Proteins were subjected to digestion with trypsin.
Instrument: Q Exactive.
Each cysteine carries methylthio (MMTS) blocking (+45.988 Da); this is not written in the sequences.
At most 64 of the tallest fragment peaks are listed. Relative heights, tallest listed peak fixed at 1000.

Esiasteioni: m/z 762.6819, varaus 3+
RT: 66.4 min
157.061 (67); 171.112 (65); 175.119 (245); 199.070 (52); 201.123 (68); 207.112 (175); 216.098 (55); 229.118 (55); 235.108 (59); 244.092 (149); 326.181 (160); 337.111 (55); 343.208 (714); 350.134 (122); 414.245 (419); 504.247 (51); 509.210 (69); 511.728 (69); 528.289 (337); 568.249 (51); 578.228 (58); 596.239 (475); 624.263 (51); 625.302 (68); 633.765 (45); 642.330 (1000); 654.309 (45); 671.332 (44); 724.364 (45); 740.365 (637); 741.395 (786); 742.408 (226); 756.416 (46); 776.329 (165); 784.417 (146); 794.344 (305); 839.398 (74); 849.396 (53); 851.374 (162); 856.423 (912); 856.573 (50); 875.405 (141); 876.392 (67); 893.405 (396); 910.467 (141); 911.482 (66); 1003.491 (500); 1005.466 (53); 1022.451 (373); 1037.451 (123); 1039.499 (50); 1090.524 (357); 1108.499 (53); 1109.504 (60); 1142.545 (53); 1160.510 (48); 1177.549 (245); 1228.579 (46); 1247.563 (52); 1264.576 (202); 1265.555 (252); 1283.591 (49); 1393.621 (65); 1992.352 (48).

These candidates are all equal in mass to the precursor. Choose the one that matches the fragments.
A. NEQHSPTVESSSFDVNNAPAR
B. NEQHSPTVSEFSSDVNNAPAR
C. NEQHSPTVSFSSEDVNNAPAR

Choose A, NEQHSPTVESSSFDVNNAPAR.

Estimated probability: 99%
Fragment ions: {"y1": 175.119, "int. TV": 201.123, "int. SF-CO": 207.112, "a2": 216.098, "int. VE": 229.118, "int. SF": 235.108, "b2": 244.092, "y3-NH3": 326.181, "y3": 343.208, "int. SFD": 350.134, "y4": 414.245, "b4": 509.210, "b9++": 511.728, "y5": 528.289, "a5": 568.249, "b5-H2O": 578.228, "b5": 596.239, "y6-NH3": 625.302, "b12-NH3++": 633.765, "y6": 642.330, "y7-NH3": 724.364, "y7": 741.395, "b7-H2O": 776.329, "b7": 794.344, "y8-NH3": 839.398, "y8": 856.423, "b8-H2O": 875.405, "b8-NH3": 876.392, "b8": 893.405, "y9": 1003.491, "b9": 1022.451, "y10": 1090.524, "y11": 1177.549, "y12-NH3": 1247.563, "y12": 1264.576, "y13": 1393.621}